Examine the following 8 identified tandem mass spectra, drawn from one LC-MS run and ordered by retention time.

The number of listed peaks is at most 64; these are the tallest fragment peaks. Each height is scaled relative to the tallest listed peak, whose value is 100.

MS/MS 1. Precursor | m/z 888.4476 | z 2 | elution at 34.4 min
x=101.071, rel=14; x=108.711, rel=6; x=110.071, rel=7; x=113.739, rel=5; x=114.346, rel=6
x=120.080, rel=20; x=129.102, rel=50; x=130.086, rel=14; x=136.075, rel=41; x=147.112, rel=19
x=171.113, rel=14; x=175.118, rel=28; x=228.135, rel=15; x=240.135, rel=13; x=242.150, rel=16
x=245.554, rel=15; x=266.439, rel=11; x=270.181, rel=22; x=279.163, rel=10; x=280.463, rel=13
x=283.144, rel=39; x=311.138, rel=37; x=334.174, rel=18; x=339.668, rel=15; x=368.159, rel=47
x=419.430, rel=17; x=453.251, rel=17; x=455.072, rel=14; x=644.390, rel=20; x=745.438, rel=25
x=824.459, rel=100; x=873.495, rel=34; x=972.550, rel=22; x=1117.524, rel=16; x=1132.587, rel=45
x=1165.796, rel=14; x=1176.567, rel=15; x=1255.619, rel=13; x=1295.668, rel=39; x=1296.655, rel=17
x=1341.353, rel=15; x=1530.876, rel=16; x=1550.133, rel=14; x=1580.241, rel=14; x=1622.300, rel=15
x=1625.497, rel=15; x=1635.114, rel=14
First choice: FYGLYC(cam)VQTGGKNIR, probability 99%
Modifications: carbamidomethylation on C6
Error: -1.0 ppm
Stretches of unproven order: F1-Y2, G10-I14
Peak annotations:
175.118: y1 +R
644.390: y6
745.438: y7 +T
873.495: y8 +Q
972.550: y9 +V
1132.587: y10 +C(cam)
1295.668: y11 +Y
311.138: b2 +FY
368.159: b3 +G
283.144: a2
334.174: internal YGL
101.071: Imm-Q
120.080: Imm-F
136.075: Imm-Y

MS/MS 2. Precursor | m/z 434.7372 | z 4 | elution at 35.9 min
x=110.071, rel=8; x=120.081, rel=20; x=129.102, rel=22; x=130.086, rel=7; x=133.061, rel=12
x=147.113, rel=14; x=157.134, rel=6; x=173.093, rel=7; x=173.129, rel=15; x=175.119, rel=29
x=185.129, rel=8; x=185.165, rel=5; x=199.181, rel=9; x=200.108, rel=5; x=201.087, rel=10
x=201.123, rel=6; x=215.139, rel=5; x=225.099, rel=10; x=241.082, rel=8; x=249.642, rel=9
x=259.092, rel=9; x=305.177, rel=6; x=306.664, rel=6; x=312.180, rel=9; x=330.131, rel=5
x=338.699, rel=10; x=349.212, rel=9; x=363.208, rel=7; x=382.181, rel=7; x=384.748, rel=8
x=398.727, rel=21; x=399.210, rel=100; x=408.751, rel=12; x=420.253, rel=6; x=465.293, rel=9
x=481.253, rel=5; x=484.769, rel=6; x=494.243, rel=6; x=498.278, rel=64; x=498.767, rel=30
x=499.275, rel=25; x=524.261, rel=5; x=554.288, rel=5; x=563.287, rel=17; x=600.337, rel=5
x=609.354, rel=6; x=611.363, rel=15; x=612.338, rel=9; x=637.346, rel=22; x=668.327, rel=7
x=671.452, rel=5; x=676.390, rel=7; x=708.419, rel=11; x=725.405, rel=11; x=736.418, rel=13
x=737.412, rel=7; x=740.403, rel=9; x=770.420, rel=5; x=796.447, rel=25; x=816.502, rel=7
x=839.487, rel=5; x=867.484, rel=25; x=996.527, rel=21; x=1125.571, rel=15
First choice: PWRATLAAEELVSHR, probability 99%
Modifications: none
Error: +1.8 ppm
Stretches of unproven order: P1-T5
Peak annotations:
175.119: y1 +R
312.180: y2 +H
399.210: y3 +S
200.108: y3^2+
498.278: y4 +V
249.642: y4^2+
611.363: y5 +L
740.403: y6 +E
306.664: b5^2+
725.405: b6 +L
363.208: b6^2+
796.447: b7 +A
398.727: b7^2+
867.484: b8 +A
996.527: b9 +E
498.767: b9^2+
1125.571: b10 +E
563.287: b10^2+
382.181: y3-NH3
481.253: y4-NH3
554.288: b10-H2O^2+
839.487: a8
157.134: internal LA-CO
173.093: internal AT
185.129: internal LA
201.087: internal AE
215.139: internal TL
225.099: internal SH
241.082: internal EE-H2O
259.092: internal EE
330.131: internal AEE
110.071: Imm-H

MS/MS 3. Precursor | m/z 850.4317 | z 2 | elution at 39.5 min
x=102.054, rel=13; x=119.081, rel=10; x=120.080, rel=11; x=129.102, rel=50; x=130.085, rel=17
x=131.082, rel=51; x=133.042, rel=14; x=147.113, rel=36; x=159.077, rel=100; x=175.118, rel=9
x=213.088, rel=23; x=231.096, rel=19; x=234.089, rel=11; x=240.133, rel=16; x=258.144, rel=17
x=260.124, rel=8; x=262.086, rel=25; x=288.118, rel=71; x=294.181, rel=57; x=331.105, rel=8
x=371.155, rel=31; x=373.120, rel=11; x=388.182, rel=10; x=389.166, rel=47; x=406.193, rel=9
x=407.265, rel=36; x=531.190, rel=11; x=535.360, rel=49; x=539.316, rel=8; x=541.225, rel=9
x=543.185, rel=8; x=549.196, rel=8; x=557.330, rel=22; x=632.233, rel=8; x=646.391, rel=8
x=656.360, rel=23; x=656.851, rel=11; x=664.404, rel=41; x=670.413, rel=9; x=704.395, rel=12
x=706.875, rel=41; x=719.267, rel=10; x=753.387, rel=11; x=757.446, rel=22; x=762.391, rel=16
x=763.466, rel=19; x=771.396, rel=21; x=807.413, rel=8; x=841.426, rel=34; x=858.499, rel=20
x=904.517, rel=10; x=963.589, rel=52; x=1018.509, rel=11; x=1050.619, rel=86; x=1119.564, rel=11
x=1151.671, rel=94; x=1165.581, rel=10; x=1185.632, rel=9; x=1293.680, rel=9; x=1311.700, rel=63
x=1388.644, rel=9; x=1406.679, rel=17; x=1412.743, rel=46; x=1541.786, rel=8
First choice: SAETC(cam)TSLSVEKLFK, probability 99%
Modifications: carbamidomethylation on C5
Error: -0.6 ppm
Stretches of unproven order: S1-A2, L8-S9
Peak annotations:
147.113: y1 +K
294.181: y2 +F
407.265: y3 +L
535.360: y4 +K
664.404: y5 +E
763.466: y6 +V
963.589: y8 +LS
1050.619: y9 +S
1151.671: y10 +T
1311.700: y11 +C(cam)
1412.743: y12 +T
706.875: y12^2+
1541.786: y13 +E
771.396: y13^2+
159.077: b2 +SA
288.118: b3 +E
389.166: b4 +T
549.196: b5 +C(cam)
1406.679: b13
129.102: y1-H2O
130.085: y1-NH3
646.391: y5-H2O
1293.680: y11-H2O
762.391: y13-H2O^2+
371.155: b4-H2O
531.190: b5-H2O
632.233: b6-H2O
719.267: b7-H2O
131.082: a2
260.124: a3
841.426: precursor-H2O^2+
213.088: internal ET-H2O
231.096: internal ET
234.089: internal TC(cam)-CO
240.133: internal EK-H2O
258.144: internal EK
262.086: internal TC(cam)
102.054: Imm-E
120.080: Imm-F
133.042: Imm-C(cam)

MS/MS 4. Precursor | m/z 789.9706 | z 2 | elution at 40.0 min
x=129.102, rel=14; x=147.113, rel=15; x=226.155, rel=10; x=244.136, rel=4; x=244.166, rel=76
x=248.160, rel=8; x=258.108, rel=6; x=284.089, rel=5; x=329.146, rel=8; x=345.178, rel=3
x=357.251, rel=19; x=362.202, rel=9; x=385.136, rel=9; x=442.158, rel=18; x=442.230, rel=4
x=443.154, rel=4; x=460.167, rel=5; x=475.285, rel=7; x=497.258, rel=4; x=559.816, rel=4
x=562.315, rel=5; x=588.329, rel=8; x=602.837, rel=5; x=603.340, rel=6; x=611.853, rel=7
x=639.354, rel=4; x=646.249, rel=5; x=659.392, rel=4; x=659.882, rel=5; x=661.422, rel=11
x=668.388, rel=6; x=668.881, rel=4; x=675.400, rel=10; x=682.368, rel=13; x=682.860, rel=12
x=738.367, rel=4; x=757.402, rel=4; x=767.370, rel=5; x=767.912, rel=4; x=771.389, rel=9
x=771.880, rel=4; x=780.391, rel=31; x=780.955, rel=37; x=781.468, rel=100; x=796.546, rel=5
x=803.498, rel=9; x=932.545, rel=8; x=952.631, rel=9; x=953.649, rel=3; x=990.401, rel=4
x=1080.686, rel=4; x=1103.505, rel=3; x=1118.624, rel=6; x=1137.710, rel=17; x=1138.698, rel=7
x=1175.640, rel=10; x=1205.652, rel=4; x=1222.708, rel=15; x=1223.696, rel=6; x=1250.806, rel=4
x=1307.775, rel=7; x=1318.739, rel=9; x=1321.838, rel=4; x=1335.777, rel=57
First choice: QEALGQGVARLVLPK, probability 99%
Modifications: none
Error: +0.8 ppm
Stretches of unproven order: Q1-E2, G7-V8, A9-L11
Peak annotations:
147.113: y1 +K
244.166: y2 +P
357.251: y3 +L
796.546: y7
952.631: y9 +GV
1080.686: y10 +Q
1137.710: y11 +G
1250.806: y12 +L
1321.838: y13 +A
661.422: y13^2+
258.108: b2 +QE
329.146: b3 +A
442.230: b4 +L
562.315: b11^2+
1222.708: b12 +V
611.853: b12^2+
1335.777: b13 +L
668.388: b13^2+
129.102: y1-H2O
226.155: y2-H2O
497.258: b10-NH3^2+
1205.652: b12-NH3
602.837: b12-H2O^2+
603.340: b12-NH3^2+
1318.739: b13-NH3
659.392: b13-H2O^2+
659.882: b13-NH3^2+
1307.775: a13
780.955: precursor-H2O^2+
781.468: precursor-NH3^2+

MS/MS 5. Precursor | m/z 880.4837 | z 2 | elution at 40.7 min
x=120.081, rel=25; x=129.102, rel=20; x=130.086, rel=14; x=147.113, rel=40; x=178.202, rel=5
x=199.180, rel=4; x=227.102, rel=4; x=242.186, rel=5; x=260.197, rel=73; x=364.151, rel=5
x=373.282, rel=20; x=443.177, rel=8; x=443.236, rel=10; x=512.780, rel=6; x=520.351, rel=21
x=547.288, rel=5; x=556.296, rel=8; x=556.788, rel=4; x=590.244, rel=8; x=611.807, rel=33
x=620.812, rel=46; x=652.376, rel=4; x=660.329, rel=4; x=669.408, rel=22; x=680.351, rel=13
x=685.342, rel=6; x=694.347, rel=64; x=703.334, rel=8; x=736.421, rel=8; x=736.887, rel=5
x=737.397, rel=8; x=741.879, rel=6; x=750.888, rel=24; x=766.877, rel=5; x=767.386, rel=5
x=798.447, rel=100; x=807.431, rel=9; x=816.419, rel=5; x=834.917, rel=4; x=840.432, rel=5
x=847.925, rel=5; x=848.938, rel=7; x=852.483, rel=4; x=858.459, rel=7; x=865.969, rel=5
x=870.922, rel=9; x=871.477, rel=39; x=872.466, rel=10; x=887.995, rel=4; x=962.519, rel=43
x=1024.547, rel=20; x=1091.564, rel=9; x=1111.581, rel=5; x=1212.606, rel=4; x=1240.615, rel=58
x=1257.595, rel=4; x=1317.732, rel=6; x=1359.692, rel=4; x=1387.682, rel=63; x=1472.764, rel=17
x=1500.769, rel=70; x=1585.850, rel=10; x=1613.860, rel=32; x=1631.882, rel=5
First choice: ATNRLLEPESEFIIK, probability 99%
Modifications: none
Error: +0.7 ppm
Stretches of unproven order: A1-R4, P8-E9
Peak annotations:
147.113: y1 +K
260.197: y2 +I
373.282: y3 +I
520.351: y4 +F
736.421: y6 +SE
962.519: y8 +PE
1091.564: y9 +E
1317.732: y11 +LL
443.236: b4
669.408: b6 +LL
798.447: b7 +E
1024.547: b9 +PE
512.780: b9^2+
1111.581: b10 +S
556.296: b10^2+
1240.615: b11 +E
620.812: b11^2+
1387.682: b12 +F
694.347: b12^2+
1500.769: b13 +I
750.888: b13^2+
1613.860: b14 +I
807.431: b14^2+
129.102: y1-H2O
130.086: y1-NH3
242.186: y2-H2O
652.376: b6-NH3
547.288: b10-H2O^2+
611.807: b11-H2O^2+
685.342: b12-H2O^2+
741.879: b13-H2O^2+
1359.692: a12
1585.850: a14
871.477: precursor-H2O^2+
227.102: internal EP
364.151: internal SEF
443.177: internal EPES
590.244: internal PESEF
703.334: internal PESEFI
120.081: Imm-F

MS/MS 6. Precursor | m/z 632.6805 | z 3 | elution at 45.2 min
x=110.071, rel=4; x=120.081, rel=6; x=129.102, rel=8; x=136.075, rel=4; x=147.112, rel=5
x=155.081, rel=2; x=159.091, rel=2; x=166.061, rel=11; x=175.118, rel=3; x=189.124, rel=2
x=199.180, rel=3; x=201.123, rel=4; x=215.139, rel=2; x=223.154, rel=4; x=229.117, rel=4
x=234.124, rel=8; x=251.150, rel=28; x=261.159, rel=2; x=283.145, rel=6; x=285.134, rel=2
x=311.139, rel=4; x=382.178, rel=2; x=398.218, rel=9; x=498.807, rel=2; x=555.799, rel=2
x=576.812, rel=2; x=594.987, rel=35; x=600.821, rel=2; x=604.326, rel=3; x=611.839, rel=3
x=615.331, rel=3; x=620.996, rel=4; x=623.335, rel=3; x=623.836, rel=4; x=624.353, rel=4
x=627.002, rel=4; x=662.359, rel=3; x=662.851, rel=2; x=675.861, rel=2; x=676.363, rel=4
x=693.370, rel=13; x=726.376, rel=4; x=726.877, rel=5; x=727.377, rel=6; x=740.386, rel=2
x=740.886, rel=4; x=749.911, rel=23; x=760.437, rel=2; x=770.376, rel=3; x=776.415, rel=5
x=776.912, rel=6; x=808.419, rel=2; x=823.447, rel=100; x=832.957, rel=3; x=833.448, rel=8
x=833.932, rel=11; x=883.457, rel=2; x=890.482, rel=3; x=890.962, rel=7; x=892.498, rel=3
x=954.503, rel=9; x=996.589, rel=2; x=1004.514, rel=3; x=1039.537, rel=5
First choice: IHFLYLNVAPSRYFR, probability 90%
Modifications: none
Error: -0.5 ppm
Stretches of unproven order: L6-F14
Peak annotations:
175.118: y1 +R
611.839: y10^2+
693.370: y11^2+ +Y
749.911: y12^2+ +L
823.447: y13^2+ +F
594.987: y14^3+ +H
251.150: b2 +IH
398.218: b3 +F
883.457: y14-NH3^2+
223.154: a2
627.002: precursor-NH3^3+
261.159: internal FL
283.145: internal YF-CO
285.134: internal HF
311.139: internal YF
110.071: Imm-H
120.081: Imm-F
136.075: Imm-Y

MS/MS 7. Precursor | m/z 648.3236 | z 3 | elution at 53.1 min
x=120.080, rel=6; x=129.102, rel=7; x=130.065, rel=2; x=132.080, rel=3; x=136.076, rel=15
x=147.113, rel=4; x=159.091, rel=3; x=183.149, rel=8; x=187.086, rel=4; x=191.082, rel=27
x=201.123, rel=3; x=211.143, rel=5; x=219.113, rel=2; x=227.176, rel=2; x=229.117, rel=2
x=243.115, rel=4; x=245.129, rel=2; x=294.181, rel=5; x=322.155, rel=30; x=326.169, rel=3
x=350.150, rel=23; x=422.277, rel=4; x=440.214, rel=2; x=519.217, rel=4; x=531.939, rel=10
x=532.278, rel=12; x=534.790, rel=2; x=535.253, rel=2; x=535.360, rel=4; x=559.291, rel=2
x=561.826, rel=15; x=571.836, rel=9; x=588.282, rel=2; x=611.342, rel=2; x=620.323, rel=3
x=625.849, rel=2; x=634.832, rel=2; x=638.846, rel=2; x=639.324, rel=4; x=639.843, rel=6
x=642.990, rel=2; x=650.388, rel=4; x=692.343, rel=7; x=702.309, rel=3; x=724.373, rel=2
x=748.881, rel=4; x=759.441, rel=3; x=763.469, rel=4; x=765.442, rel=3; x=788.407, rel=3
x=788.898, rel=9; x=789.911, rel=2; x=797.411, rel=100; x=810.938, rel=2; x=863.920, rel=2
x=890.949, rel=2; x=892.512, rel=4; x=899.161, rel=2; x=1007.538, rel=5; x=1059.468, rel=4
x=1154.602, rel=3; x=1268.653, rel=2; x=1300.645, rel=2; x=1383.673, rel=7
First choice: YWPIDNFDELDIKFK, probability 99%
Modifications: none
Error: -1.2 ppm
Stretches of unproven order: Y1-W2
Peak annotations:
147.113: y1 +K
294.181: y2 +F
422.277: y3 +K
535.360: y4 +I
650.388: y5 +D
763.469: y6 +L
892.512: y7 +E
1007.538: y8 +D
1154.602: y9 +F
1268.653: y10 +N
634.832: y10^2+
1383.673: y11 +D
692.343: y11^2+
748.881: y12^2+ +I
797.411: y13^2+ +P
531.939: y13^3+
350.150: b2 +YW
129.102: y1-H2O
788.407: y13-H2O^2+
788.898: y13-NH3^2+
322.155: a2
183.149: internal PI-CO
201.123: internal ID-CO
211.143: internal PI
229.117: internal ID
326.169: internal PID
440.214: internal PIDN
702.309: internal PIDNFD
120.080: Imm-F
136.076: Imm-Y
159.091: Imm-W
532.278: y13^3+ iso1

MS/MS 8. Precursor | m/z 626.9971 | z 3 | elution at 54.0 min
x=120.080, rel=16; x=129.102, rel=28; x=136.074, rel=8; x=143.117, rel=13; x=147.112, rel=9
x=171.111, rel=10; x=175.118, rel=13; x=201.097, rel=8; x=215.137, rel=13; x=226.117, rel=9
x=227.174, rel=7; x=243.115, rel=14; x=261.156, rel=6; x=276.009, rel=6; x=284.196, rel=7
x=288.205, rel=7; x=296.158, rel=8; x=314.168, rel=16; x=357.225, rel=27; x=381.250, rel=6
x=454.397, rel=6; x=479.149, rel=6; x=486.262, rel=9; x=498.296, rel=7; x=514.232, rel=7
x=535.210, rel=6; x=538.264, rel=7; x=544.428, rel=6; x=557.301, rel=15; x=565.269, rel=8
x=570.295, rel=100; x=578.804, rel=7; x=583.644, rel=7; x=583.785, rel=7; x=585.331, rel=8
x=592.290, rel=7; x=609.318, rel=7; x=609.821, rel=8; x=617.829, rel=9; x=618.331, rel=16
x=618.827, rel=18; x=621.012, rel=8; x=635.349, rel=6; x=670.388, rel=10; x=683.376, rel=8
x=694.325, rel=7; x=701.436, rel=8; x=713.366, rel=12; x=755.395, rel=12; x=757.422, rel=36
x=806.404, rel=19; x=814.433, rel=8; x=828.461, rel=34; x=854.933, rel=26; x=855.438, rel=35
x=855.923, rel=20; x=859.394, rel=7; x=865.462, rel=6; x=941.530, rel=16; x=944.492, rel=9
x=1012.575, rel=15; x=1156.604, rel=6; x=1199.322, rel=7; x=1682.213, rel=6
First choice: AVPWEEYFRLALQEK, probability 90%
Modifications: none
Error: +1.0 ppm
Stretches of unproven order: A1-V2, E5-E14
Peak annotations:
147.112: y1 +K
713.366: y11^2+
806.404: y12^2+ +W
854.933: y13^2+ +P
171.111: b2 +AV
129.102: y1-H2O
565.269: b5-H2O
143.117: a2
120.080: Imm-F
136.074: Imm-Y
855.438: y13^2+ iso1

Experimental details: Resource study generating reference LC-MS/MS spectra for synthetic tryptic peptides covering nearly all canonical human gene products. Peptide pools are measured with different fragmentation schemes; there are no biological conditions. Sample details: run type: standard. Peptide fragmentation: HCD. The sample consists of synthetic peptides.